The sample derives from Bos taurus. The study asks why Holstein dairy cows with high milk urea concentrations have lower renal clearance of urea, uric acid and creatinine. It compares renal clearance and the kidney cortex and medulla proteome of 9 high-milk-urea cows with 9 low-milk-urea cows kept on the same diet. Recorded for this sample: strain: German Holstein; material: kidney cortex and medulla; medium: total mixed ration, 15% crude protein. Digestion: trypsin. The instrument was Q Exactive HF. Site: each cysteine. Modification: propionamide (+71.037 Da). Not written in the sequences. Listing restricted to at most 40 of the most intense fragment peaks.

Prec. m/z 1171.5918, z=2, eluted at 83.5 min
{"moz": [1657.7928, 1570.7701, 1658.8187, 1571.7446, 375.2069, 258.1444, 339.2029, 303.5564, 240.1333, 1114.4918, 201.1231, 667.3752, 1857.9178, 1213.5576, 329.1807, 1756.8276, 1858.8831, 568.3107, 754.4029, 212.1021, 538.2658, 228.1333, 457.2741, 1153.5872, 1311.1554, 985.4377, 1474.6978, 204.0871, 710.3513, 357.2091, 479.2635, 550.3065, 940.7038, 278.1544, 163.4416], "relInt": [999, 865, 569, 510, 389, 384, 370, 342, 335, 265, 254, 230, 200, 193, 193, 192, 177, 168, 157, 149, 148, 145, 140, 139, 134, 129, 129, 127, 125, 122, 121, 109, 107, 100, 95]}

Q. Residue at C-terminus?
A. K, that is, lysine.

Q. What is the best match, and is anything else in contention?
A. GVTVQTVSPFLVETNMTYPMK
Reliability: 0.99

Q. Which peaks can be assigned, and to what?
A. 201.1231 is internal-VT; 228.1333 is internal-VQ; 240.1333 is b3-18; 258.1444 is b3; 278.1544 is y2; 329.1807 is internal-TVQ; 339.2029 is b4-18; 357.2091 is b4; 375.2069 is y3; 538.2658 is y4; 568.3107 is b6-18; 667.3752 is b7-18; 754.4029 is b8-18; 985.4377 is y8; 1114.4918 is y9; 1213.5576 is y10; 1570.7701 is y13; 1657.7928 is y14; 1857.9178 is y16